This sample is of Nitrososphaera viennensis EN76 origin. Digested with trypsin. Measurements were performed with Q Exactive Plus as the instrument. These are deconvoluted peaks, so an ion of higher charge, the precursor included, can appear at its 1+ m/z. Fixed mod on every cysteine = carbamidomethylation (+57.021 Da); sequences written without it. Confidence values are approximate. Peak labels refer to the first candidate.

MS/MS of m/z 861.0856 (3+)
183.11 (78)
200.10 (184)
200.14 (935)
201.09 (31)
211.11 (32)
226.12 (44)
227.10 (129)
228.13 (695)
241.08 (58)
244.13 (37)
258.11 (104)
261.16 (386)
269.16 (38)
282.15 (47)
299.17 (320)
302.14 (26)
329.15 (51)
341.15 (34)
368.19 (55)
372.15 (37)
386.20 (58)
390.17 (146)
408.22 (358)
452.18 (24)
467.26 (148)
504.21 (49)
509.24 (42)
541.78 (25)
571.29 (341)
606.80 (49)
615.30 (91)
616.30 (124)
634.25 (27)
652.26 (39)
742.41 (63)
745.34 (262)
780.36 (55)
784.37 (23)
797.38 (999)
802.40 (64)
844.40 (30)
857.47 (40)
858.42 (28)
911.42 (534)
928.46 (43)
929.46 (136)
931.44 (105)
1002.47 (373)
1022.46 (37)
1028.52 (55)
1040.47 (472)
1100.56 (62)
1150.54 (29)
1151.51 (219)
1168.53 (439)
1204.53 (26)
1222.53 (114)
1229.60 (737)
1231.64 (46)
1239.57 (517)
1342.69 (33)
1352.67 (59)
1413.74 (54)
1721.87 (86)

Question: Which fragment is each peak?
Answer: y(2) 261.16; y(3) 408.22; y(4) 571.29; y(6) 797.38; y(7) 911.42; y(8) 1040.47; y(9) 1168.53; y(10) 1239.57; b(2) 228.13; b(3) 299.17; b(4) 386.20; b(7) 742.41; b(11) 1100.56; b(12) 1229.60; b(12)^2 615.30; b(13) 1342.69; y(2)-NH3 244.13; y(6)-NH3 780.36; y(8)-H2O 1022.46; y(9)-NH3 1151.51; y(10)-NH3 1222.53; b(2)-NH3 211.11; b(3)-NH3 282.15; b(4)-H2O 368.19; b(5)-H2O 467.26; b(11)-H2O^2 541.78; b(12)-NH3^2 606.80; a(2) 200.14; int AQ 200.10; int AE 201.09; int PE 227.10; int QE 258.11; int ETA 302.14; int AQE 329.15; int ENP 341.15; int QEN 372.15; int PEY 390.17; int NPEY 504.21

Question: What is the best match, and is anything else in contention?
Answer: {"NLASVKEGETAEIAQENPEYFNK": 0.99}

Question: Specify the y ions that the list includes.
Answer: y2, y3, y4, y6, y7, y8, y9 and y10.

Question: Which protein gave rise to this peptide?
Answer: 4-hydroxybutyryl-CoA dehydratase (NVIE_017160, A0A060HL93), residues 474 to 496.

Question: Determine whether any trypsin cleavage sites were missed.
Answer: missed=1; after K6.